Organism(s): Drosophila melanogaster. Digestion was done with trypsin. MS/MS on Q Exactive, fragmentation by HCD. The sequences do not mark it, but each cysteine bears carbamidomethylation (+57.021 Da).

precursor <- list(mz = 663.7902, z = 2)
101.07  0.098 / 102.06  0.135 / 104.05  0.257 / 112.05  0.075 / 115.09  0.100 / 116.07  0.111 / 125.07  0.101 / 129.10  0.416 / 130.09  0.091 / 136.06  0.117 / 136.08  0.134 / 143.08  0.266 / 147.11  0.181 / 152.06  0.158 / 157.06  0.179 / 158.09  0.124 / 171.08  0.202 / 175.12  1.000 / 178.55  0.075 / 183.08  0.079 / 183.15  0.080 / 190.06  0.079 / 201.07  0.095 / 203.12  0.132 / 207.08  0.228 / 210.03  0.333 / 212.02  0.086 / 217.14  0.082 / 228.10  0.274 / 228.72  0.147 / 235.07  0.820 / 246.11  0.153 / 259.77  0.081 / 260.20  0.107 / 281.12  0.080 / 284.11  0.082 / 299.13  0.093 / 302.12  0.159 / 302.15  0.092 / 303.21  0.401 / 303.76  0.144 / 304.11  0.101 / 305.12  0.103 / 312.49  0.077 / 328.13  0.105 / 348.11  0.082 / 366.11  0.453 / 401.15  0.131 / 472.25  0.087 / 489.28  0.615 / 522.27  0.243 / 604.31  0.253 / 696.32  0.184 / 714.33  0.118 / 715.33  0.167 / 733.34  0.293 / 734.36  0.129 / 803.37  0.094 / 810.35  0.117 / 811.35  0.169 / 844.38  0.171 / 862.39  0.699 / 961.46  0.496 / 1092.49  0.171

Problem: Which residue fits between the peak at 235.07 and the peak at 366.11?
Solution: Gap: 131.04 | Match: methionine (M) | Residue mass: 131.04

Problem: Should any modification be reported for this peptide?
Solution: Yes. The peptide carries the following: oxidation on M1.

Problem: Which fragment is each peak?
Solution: [(175.12, "y1"), (235.07, "b2"), (862.39, "y7"), (489.28, "y4"), (961.46, "y8"), (366.11, "b3"), (303.21, "y2"), (733.34, "y6"), (104.05, "M immonium"), (604.31, "y5"), (207.08, "a2"), (171.08, "b2-CH4SO"), (844.38, "y7-H2O"), (1092.49, "y9"), (715.33, "y6-H2O"), (302.12, "b3-CH4SO"), (102.06, "E immonium"), (158.09, "y1-NH3"), (472.25, "y4-NH3")]

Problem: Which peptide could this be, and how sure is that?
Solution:
- M(ox)SMVEEDGEKR | 90%

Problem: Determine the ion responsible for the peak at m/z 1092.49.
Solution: That's y9 at m/z 1092.49, in other words the last 9 residues (MVEEDGEKR), charge 1+.

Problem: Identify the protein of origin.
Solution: Glycogen phosphorylase (Glyp, Q9XTL9), residues 429 to 439.